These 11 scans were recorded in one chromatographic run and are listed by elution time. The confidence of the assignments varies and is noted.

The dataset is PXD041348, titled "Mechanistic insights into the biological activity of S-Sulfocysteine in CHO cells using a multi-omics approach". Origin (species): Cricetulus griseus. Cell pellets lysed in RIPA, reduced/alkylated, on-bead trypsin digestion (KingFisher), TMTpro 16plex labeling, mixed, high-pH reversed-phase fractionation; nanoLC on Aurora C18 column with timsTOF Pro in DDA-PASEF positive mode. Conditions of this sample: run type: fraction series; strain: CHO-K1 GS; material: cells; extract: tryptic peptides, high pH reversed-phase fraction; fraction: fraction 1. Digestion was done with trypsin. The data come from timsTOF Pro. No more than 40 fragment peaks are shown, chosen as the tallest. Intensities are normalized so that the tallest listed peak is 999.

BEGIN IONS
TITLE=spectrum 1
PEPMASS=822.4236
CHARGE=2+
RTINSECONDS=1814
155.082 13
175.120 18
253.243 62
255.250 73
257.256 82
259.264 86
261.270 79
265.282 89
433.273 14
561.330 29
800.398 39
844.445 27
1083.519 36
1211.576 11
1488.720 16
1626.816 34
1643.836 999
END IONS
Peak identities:
175.120: y1
433.273: b1
561.330: b2
800.398: y8
844.445: b5
1083.519: y11
1211.576: y12
1643.836: precursor
Proposed sequence: [TMTpro]-QQPGEPGGQTGQR
Probability correct: 90%
Elemental formula: C61[13C]7H111N21[15N]2O24
Matched intensity: 69%
From protein: Trans-Golgi network integral membrane protein 2 (Tgoln2, A0A9J7GGY1)
Observed mass: 1642.833 Da

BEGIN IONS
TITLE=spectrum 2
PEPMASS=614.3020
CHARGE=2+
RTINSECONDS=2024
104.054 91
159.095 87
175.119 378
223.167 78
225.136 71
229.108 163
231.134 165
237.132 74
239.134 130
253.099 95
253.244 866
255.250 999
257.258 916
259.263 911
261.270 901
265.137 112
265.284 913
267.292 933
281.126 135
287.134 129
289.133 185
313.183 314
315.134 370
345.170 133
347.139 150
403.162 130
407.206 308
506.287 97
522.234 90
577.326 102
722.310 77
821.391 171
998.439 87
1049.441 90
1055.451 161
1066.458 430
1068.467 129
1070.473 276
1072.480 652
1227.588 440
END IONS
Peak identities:
104.054: imm. M
175.119: y1
289.133: y2-NH3
407.206: y3
506.287: b2
522.234: y4
577.326: b3
722.310: y6
821.391: b5
1227.588: precursor
Proposed sequence: [TMTpro]-SNAEDTMR
Probability correct: 90%
Elemental formula: C42[13C]7H83N13[15N]2O19S
Matched intensity: 15%
From protein: Plectin (LOC113834516, A0A8C2MMF7)
Observed mass: 1226.589 Da

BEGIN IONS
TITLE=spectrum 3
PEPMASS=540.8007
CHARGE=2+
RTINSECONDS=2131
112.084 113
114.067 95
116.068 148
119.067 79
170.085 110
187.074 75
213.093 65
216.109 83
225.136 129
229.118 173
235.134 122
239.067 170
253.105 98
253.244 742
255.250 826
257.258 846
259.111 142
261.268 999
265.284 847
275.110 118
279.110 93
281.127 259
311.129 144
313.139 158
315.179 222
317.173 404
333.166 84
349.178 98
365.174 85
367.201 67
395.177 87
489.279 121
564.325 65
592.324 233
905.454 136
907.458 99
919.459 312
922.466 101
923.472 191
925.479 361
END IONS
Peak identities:
489.279: y4
564.325: a3
592.324: b3
Proposed sequence: [TMTpro]-TGELNSR
Probability correct: 60%
Observed mass: 1079.587 Da

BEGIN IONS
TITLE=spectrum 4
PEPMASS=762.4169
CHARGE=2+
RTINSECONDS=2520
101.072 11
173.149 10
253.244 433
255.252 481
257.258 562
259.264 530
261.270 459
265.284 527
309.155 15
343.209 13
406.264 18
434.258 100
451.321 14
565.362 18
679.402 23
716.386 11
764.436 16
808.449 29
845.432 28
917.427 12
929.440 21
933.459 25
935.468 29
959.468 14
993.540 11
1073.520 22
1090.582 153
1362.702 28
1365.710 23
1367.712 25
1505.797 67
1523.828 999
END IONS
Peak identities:
101.072: imm. Q
406.264: a1
434.258: b1
451.321: y1
565.362: y2
679.402: y3
716.386: b4
808.449: y4
845.432: b5
959.468: b6
993.540: y6
1073.520: b7
1090.582: y7
1523.828: precursor
Proposed sequence: [TMTpro]-EPGQENNK[TMTpro]
Probability correct: 90%
Elemental formula: C52[13C]14H108N14[15N]4O22
Matched intensity: 31%
Observed mass: 1522.819 Da

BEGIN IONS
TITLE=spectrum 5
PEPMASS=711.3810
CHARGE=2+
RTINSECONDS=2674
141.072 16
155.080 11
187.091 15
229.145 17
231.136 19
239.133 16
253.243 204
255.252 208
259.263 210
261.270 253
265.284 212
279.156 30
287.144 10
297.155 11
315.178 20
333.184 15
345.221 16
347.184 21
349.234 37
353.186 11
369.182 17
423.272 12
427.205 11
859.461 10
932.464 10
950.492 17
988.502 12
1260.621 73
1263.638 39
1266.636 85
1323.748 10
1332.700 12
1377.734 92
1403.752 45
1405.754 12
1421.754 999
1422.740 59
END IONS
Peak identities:
859.461: y8
932.464: b6-H2O
950.492: b6
988.502: y9
1421.754: precursor
Proposed sequence: [TMTpro]-EEASQTVTPR
Probability correct: 90%
Elemental formula: C53[13C]7H101N15[15N]2O22
Matched intensity: 37%
Observed mass: 1420.747 Da

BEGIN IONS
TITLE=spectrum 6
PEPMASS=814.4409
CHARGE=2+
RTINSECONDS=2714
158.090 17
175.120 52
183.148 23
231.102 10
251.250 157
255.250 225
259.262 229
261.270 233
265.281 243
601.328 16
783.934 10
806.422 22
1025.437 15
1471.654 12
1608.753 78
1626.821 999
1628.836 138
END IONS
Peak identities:
806.422: b5
Proposed sequence: [TMTpro]-TAAEENQEK[TMTpro]
Probability correct: 60%
Observed mass: 1626.867 Da

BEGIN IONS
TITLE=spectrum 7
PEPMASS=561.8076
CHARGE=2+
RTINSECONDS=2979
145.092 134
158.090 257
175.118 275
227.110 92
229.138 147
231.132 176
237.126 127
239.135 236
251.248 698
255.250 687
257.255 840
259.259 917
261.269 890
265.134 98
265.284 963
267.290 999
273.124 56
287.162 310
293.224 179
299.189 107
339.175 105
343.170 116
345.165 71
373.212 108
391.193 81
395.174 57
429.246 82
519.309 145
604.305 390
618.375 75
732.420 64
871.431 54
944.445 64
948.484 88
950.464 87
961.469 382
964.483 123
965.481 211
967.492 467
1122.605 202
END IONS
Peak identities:
158.090: y1-NH3
175.118: y1
391.193: y3
519.309: b2
604.305: y5
618.375: b3
732.420: b4
948.484: b6
1122.605: precursor
Proposed sequence: [TMTpro]-VDVNTDR
Probability correct: 90%
Elemental formula: C40[13C]7H80N12[15N]2O17
Matched intensity: 14%
Observed mass: 1121.601 Da

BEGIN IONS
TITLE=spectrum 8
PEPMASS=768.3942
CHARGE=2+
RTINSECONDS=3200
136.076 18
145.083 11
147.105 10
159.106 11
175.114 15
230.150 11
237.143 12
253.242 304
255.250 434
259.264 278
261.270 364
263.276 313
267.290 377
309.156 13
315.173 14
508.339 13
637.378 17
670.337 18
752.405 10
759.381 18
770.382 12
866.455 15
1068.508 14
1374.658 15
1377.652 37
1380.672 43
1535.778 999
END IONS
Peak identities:
136.076: imm. Y
508.339: y2
637.378: y3
670.337: b3
752.405: y4
759.381: precursor-H2O^2
866.455: y5
1068.508: y7
1535.778: precursor
Proposed sequence: [TMTpro]-YSDNDEGK[TMTpro]
Probability correct: 90%
Elemental formula: C53[13C]14H104N12[15N]4O24
Matched intensity: 33%
Observed mass: 1534.774 Da

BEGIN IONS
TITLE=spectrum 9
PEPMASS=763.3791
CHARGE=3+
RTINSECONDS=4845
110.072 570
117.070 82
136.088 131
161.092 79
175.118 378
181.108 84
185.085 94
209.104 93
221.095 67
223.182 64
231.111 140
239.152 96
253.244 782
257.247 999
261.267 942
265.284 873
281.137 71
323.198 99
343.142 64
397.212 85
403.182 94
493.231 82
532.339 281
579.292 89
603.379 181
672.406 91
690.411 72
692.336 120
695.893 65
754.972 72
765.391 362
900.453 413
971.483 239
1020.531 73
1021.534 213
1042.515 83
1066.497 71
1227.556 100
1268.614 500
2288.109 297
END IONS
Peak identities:
110.072: imm. H
175.118: y1
532.339: b3
603.379: b4
672.406: b5-H2O
690.411: b5
692.336: y6
900.453: y8
971.483: y9
1020.531: b8
1042.515: y10
1268.614: y12
Proposed sequence: [TMTpro]-GVAASTNDPEAAHAMLDSAR
Probability correct: 90%
Elemental formula: C88[13C]7H155N27[15N]2O34S
Matched intensity: 32%
Observed mass: 2287.115 Da

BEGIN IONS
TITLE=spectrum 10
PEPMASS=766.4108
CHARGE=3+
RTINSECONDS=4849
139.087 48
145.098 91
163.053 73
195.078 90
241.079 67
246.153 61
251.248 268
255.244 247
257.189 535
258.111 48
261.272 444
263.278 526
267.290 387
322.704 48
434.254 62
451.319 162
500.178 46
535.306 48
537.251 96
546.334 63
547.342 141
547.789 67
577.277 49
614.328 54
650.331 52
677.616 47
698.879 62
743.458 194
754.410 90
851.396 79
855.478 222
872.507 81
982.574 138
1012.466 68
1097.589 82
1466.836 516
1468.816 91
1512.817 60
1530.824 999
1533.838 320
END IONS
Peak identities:
434.254: b1
451.319: y1
547.342: b2
547.789: y7-NH3^2
743.458: b4
855.478: y5
872.507: b5
Proposed sequence: [TMTpro]-EIPVEGQEQQTDSTK[TMTpro]
Probability correct: 90%
Elemental formula: C85[13C]14H163N21[15N]4O36
Matched intensity: 14%
Observed mass: 2296.211 Da

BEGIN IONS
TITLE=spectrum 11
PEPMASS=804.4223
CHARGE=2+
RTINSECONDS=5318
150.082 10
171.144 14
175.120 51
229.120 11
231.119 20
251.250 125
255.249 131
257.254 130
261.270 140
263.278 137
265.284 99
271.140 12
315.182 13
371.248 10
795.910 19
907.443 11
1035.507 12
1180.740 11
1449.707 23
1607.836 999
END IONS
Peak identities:
175.120: y1
795.910: precursor-NH3^2
1035.507: b6
1607.836: precursor
Proposed sequence: [TMTpro]-EEC[Carbamidomethyl]NVVEVVAR
Probability correct: 60%
Observed mass: 1606.830 Da